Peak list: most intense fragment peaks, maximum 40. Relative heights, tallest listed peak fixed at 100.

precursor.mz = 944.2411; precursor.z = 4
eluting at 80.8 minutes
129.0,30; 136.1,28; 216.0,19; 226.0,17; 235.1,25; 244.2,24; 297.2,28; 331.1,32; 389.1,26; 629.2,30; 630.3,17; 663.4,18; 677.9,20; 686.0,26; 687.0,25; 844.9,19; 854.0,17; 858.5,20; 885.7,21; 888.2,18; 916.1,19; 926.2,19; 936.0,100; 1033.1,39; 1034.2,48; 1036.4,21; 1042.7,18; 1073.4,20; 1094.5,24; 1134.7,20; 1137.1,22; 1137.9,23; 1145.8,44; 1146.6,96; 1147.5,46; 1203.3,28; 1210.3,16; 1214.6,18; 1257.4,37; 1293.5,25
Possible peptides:
- SFDKPTPLLSGNILPEPAKPAQSQSQLSFNSYPSK (prob. 90%)
Modifications: none | Share of listed intensity explained: 40% | Bonds covered: 7 of 34 | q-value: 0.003 | Neutral mass: 3772.935 Da | Order not fixed by the main ion series: S1-F2, D3-I13, P15-E16, P17-Q24, S25-S31, P33-K35
Explained peaks: y21^2 (1146.6), y19^2 (1033.1), y11 (1257.4), y3 (331.1), y1-H2O (129.0), b12^2 or y11^2 (629.2), Imm-Y (136.1), b13^2 (686.0), b2 (235.1), b25-H2O^2 (1293.5), b31^3 (1094.5), y21-H2O^2 (1137.1), a8 (858.5), y2-H2O (216.0)

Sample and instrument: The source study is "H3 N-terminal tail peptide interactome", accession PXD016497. The sample is from Xenopus laevis. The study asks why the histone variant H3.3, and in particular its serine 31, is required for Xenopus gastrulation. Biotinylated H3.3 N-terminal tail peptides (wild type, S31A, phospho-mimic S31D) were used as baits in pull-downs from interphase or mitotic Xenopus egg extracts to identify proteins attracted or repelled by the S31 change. Conditions of this sample: material: egg extract; extract: biotinylated H3.3 N-terminal tail peptide pull-down, streptavidin beads. The sample was digested using trypsin. Mass spectrometer Orbitrap Fusion, fragmentation HCD. MS2 resolution: low (0.5 m/z tolerance).